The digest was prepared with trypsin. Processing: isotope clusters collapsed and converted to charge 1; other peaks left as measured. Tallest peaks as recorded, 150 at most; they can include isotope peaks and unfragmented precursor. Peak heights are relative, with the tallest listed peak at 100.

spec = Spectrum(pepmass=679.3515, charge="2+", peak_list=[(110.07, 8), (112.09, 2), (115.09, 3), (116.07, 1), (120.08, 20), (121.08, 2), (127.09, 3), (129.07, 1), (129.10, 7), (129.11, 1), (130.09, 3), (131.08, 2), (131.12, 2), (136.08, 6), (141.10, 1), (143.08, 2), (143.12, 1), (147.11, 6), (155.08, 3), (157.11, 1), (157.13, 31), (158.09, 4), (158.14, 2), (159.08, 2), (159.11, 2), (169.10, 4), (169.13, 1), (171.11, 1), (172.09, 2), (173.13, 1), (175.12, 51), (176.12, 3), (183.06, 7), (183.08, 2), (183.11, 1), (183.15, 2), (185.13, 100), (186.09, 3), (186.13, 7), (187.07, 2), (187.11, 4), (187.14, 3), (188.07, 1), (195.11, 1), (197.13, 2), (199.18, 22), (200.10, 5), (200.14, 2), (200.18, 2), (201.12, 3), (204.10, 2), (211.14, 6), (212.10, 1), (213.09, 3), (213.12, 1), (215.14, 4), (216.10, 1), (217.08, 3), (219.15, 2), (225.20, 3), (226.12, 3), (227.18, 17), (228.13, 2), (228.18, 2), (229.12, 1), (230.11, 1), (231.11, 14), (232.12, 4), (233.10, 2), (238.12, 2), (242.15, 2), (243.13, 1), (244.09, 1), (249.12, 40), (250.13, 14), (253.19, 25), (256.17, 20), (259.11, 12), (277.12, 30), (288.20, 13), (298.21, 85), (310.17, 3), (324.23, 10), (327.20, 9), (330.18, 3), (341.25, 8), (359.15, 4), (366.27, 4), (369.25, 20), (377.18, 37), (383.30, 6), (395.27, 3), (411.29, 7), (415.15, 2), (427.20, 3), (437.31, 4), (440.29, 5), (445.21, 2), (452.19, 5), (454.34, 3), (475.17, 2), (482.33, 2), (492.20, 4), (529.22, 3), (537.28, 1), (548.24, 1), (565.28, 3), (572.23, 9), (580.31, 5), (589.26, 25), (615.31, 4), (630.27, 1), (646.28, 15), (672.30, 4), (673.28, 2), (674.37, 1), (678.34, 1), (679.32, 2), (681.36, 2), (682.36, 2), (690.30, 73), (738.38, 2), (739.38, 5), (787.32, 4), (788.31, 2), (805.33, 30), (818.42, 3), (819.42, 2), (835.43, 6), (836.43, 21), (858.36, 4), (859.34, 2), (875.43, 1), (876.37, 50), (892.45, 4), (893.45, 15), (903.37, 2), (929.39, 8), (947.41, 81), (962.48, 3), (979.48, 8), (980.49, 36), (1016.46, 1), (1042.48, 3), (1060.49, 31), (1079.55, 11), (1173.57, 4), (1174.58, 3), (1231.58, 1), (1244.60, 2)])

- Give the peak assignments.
  175.12,y1 +R
377.18,y3 +SD
492.20,y4 +D
589.26,y5 +P
690.30,y6 +T
805.33,y7 +D
876.37,y8 +A
947.41,y9 +A
1060.49,y10 +L
1173.57,y11 +L
1244.60,y12 +A
185.13,b2 +LA
298.21,b3 +L
411.29,b4 +L
482.33,b5 +A
158.09,y1-NH3
475.17,y4-NH3
572.23,y5-NH3
672.30,y6-H2O
673.28,y6-NH3
787.32,y7-H2O
788.31,y7-NH3
858.36,y8-H2O
859.34,y8-NH3
929.39,y9-H2O
1042.48,y10-H2O
157.13,a2
383.30,a4
454.34,a5
115.09,internal AA-CO
143.08,internal AA
159.08,internal AD-CO
187.07,internal AD
199.18,internal LL-CO
213.09,internal PD
217.08,internal DT
227.18,internal LL
256.17,internal LAA
369.25,internal ALLA
415.15,internal PDSD
112.09,imm R-NH3
129.11,imm R
158.14,a2 13C
176.12,y1 13C
186.13,b2 13C
200.18,internal LL-CO 13C
228.18,internal LL 13C
1174.58,y11 13C

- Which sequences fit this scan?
  LALLAADTPDSDR
Estimated confidence: very high, 99%

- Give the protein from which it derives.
  LOW QUALITY PROTEIN: U4/U6 small nuclear ribonucleoprotein Prp3 (LOC118278569, A0A9R0E647, Spodoptera frugiperda), residues 364 to 376 (shared; other genes: 4).

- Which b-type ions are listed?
  b2, b3, b4 and b5.